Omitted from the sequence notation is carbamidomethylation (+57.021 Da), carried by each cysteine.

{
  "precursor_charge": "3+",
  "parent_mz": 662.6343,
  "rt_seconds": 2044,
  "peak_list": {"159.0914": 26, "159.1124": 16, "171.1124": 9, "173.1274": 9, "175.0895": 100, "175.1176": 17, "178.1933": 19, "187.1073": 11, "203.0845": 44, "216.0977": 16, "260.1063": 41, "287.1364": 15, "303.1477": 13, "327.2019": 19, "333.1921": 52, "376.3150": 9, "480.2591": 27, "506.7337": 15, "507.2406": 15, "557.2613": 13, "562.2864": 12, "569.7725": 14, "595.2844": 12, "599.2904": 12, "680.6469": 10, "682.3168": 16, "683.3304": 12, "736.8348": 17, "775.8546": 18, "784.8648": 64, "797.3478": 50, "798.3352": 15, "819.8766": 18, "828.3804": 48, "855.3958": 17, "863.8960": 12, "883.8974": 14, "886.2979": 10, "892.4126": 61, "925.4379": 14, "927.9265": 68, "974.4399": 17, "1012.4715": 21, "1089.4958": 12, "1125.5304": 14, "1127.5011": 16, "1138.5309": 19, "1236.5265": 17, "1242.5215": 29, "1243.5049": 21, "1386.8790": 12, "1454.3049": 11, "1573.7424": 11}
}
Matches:
1) MAGASPTKDDSKDSDFWK | 99%
PTMs: none
Chemical formula: C85H128N22O31S
Calculated monoisotopic mass: 1984.8837 Da
Intensity explained: 69%
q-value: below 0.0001
Protein: Protein OS-9 (OS9, Q13438)
Location: 296-313
Protein's organism: Homo sapiens
Precursor neutral mass: 1984.881 Da
Residues the ladder does not order: P6-K8, W17-K18
Ions assigned:
y(2) +WK 333.19
y(3) +F 480.26
y(4) +D 595.28
y(5) +S 682.32
y(6) +D 797.35
y(7) +K 925.44
y(8) +S 1012.47
y(8)^2 506.73
y(9) +D 1127.50
y(10) +D 1242.52
y(13)^2 +PTK 784.86
y(14)^2 +S 828.38
y(15)^2 +A 863.90
y(16)^2 +G 892.41
y(17)^2 +A 927.93
b(2) +MA 203.08
b(3) +G 260.11
y(13)-H2O^2 775.85
y(14)-NH3^2 819.88
y(15)-NH3^2 855.40
y(16)-NH3^2 883.90
a(2) 175.09
int. GAS 216.10
int. AGAS 287.14
int. PTK 327.20
imm(W) 159.09

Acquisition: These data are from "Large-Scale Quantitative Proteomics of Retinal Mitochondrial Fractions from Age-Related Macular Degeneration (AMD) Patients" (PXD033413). The sample under study is from Homo sapiens. Recorded for this sample: material: retinal pigment epithelium, organelle-enriched fraction; clinical group: no AMD (Minnesota Grading System stage 1). Digested with trypsin. Instrument used: Orbitrap Fusion Lumos.